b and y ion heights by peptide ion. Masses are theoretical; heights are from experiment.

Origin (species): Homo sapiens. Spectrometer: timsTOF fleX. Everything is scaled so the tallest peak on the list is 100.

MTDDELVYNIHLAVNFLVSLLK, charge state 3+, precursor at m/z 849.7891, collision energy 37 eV
```text
Ion at 348.122, int. 63 b3
Ion at 460.313, int. 62 y4
Ion at 463.149, int. 81 b4
Ion at 592.192, int. 43 b5
Ion at 677.416, int. 72 y12++
Ion at 705.276, int. 100 b6
Ion at 722.842, int. 63 b12++
Ion at 790.980, int. 74 y14++
Ion at 804.344, int. 64 b7
Ion at 872.511, int. 51 y15++
Ion at 922.046, int. 73 y16++
Ion at 967.408, int. 49 b8
Ion at 978.588, int. 73 y17++
Ion at 1032.645, int. 63 y9
Ion at 1043.109, int. 60 y18++
Ion at 1081.451, int. 39 b9
Ion at 1100.622, int. 48 y19++
Ion at 1103.682, int. 33 y10
Ion at 1158.136, int. 75 y20++
Ion at 1208.660, int. 54 y21++
```

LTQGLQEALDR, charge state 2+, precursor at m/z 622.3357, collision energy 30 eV
```text
Ion at 400.219, int. 89 b4
Ion at 513.303, int. 59 b5
Ion at 731.368, int. 52 y6
Ion at 844.452, int. 59 y7
Ion at 901.474, int. 81 y8
Ion at 1029.532, int. 100 y9
Ion at 1130.580, int. 15 y10
```

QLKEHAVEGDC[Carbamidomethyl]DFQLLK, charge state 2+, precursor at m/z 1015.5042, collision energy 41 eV
```text
Ion at 242.150, int. 40 b2
Ion at 260.197, int. 58 y2
Ion at 370.245, int. 48 b3
Ion at 373.281, int. 74 y3
Ion at 499.287, int. 80 b4
Ion at 501.340, int. 49 y4
Ion at 636.346, int. 39 b5
Ion at 648.408, int. 100 y5
Ion at 707.383, int. 80 b6
Ion at 763.435, int. 46 y6
Ion at 806.452, int. 74 b7
Ion at 923.466, int. 42 y7
Ion at 935.495, int. 49 b8
Ion at 992.516, int. 17 b9
Ion at 1038.492, int. 20 y8
Ion at 1095.514, int. 67 y9
Ion at 1107.543, int. 43 b10
Ion at 1224.557, int. 7 y10
Ion at 1267.574, int. 8 b11
Ion at 1323.625, int. 7 y11
Ion at 1382.600, int. 29 b12
Ion at 1394.662, int. 22 y12
Ion at 1529.669, int. 6 b13
Ion at 1531.721, int. 22 y13
Ion at 1657.728, int. 19 b14
Ion at 1660.764, int. 7 y14
```

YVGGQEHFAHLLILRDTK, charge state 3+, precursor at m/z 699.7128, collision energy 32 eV
```text
Ion at 263.139, int. 41 b2
Ion at 363.187, int. 41 y3
Ion at 377.182, int. 33 b4
Ion at 486.316, int. 63 y8++
Ion at 563.757, int. 41 b10++
Ion at 620.299, int. 38 b11++
Ion at 632.373, int. 45 y5
Ion at 634.283, int. 22 b6
Ion at 676.841, int. 62 b12++
Ion at 732.428, int. 75 y12++
Ion at 733.383, int. 35 b13++
Ion at 745.457, int. 46 y6
Ion at 796.949, int. 38 y13++
Ion at 858.541, int. 57 y7
Ion at 860.978, int. 35 y14++
Ion at 867.976, int. 51 b15++
Ion at 889.489, int. 26 y15++
Ion at 918.000, int. 100 y16++
Ion at 925.489, int. 44 b16++
Ion at 967.534, int. 34 y17++
Ion at 971.625, int. 29 y8
Ion at 976.013, int. 47 b17++
```